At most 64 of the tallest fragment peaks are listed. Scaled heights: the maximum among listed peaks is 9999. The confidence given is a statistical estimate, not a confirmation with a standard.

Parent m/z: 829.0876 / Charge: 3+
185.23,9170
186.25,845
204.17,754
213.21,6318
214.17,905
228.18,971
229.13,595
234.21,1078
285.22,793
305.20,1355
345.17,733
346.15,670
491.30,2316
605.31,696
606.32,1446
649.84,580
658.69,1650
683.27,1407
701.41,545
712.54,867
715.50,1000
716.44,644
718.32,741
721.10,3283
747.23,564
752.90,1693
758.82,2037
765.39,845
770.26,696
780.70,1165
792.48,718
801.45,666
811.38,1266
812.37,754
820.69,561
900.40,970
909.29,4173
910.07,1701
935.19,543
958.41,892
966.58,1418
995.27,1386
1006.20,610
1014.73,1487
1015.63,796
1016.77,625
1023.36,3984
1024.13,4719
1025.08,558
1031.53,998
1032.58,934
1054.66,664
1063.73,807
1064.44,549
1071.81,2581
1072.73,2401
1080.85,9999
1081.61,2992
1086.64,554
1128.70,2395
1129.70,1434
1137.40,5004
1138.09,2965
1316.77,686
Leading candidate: LVINGGNGTVEDRKPSELN(+0.98)GEASK
Certainty: 70%
Runners-up: LVINGGN(+0.98)GTVEDRKPSELNGEASK (10%)
Measured neutral mass: 2484.241 Da
Labelled peaks for the first candidate:
185.23,a2+
213.21,b2+
234.21,y2+
305.20,y3+
491.30,y5+
606.32,y6+
649.84,y12-H2O++
658.69,y12++
701.41,y7-H2O+
721.10,y21+++
780.70,b23+++ or y14++
909.29,y17++
966.58,y18++
995.27,y19++
1023.36,y20++
1054.66,b11+
1080.85,y21++
1137.40,y22++
1316.77,y12+

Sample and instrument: The sample material stems from Mus musculus. Experimental condition: material: pancreatic cancer cells; genotype: wild type (parental); extract: cell surface biotinylation enrichment. Digestion enzyme: trypsin. Instrument used: Orbitrap Fusion Lumos. Fragmentation used: HCD. Low-resolution MS/MS; allow 0.5 m/z on fragment masses.